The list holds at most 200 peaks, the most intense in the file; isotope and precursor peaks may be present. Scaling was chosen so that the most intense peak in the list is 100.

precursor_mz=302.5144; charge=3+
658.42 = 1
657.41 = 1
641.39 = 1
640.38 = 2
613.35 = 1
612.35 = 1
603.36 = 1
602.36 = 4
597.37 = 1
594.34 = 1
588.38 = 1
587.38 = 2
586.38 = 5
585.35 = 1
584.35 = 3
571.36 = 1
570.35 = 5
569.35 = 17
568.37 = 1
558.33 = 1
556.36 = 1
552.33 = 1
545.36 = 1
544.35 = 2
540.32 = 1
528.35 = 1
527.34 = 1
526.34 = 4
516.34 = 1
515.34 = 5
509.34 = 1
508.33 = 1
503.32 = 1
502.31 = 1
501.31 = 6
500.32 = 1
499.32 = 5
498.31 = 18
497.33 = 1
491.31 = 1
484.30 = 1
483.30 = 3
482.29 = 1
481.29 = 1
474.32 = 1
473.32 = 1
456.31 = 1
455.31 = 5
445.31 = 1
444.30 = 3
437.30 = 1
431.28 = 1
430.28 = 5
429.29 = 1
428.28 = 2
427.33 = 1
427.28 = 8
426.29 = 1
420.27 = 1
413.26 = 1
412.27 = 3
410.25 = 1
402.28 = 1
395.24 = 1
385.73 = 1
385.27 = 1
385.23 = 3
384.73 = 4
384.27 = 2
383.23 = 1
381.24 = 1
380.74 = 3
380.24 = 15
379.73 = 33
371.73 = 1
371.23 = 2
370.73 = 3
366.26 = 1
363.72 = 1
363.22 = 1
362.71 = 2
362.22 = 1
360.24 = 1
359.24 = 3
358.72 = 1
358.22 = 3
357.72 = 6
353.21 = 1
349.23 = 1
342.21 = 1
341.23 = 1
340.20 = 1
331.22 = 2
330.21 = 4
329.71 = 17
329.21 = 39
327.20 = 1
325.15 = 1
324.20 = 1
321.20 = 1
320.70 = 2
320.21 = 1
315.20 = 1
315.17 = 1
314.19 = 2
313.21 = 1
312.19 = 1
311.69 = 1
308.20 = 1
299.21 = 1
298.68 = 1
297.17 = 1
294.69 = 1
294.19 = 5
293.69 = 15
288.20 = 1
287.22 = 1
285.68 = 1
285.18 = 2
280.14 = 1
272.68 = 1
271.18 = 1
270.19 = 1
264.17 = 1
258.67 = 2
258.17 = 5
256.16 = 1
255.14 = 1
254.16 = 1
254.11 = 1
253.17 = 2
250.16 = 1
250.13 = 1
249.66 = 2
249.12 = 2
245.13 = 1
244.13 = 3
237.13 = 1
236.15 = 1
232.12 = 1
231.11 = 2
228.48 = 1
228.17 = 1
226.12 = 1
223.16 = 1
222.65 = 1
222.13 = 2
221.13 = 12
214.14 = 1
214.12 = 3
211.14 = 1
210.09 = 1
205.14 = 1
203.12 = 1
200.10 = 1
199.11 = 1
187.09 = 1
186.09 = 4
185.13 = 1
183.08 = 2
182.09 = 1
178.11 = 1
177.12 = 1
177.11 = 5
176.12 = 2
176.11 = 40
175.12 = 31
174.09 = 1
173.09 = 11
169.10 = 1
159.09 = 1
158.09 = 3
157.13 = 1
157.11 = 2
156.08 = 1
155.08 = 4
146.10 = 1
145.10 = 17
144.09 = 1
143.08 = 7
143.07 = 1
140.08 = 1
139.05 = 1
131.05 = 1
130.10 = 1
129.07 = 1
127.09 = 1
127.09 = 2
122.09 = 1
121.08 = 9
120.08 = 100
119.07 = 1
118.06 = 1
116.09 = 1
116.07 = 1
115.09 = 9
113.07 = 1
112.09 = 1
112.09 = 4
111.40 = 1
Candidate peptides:
#1 FTAAALRR, probability 0.99
PTMs: none; Formula: C40H68N14O10; Calculated monoisotopic mass: 904.5243 Da; Mass error: -3.2 ppm; Intensity explained: 74%; Bond coverage: 6 of 7; Organism: Homo sapiens; Order not fixed by the main ion series: L6-R7
Peak assignments:
175.12,y1 +R
444.30,y3 +LR
222.65,y3++
515.34,y4 +A
258.17,y4++
586.38,y5 +A
293.69,y5++
657.41,y6 +A
329.21,y6++
379.73,y7++ +T
249.12,b2 +FT
157.11,y1-H2O
313.21,y2-H2O
314.19,y2-NH3
426.29,y3-H2O
427.28,y3-NH3
497.33,y4-H2O
498.31,y4-NH3
249.66,y4-NH3++
569.35,y5-NH3
285.18,y5-NH3++
640.38,y6-NH3
320.70,y6-NH3++
370.73,y7-H2O++
231.11,b2-H2O
221.13,a2
115.09,int AA-CO
143.08,int AA
145.10,int TA-CO
155.08,int TA-H2O
157.13,int AL-CO
173.09,int TA
185.13,int AL
214.12,int AAA
226.12,int TAA-H2O
244.13,int TAA
256.16,int AAL
270.19,int LR
315.17,int TAAA
327.20,int AAAL
341.23,int ALR
412.27,int AALR
112.09,imm R-NH3
120.08,imm F
116.09,int AA-CO isotope
121.08,imm F isotope
122.09,imm F 2nd isotope
144.09,int AA isotope
146.10,int TA-CO isotope
156.08,int TA-H2O isotope
174.09,int TA isotope
176.12,y1 isotope
177.12,y1 2nd isotope
222.13,a2 isotope
223.16,y3++ isotope
232.12,b2-H2O isotope
245.13,int TAA isotope
250.13,b2 isotope
250.16,y4-NH3++ isotope
258.67,y4++ isotope
285.68,y5-NH3++ isotope
294.19,y5++ isotope
294.69,y5++ 2nd isotope
315.20,y2-NH3 isotope
321.20,y6-NH3++ isotope
329.71,y6++ isotope
330.21,y6++ 2nd isotope
371.23,y7-H2O++ isotope
371.73,y7-H2O++ 2nd isotope
380.24,y7++ isotope
380.74,y7++ 2nd isotope
381.24,y7++ 3rd isotope
428.28,y3-NH3 isotope
499.32,y4-NH3 isotope
500.32,y4-NH3 2nd isotope
516.34,y4 isotope
570.35,y5-NH3 isotope
571.36,y5-NH3 2nd isotope
587.38,y5 isotope
588.38,y5 2nd isotope
641.39,y6-NH3 isotope
658.42,y6 isotope

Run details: The sample is from Homo sapiens. Digestion protease: trypsin. The technique used to fragment the peptides was HCD.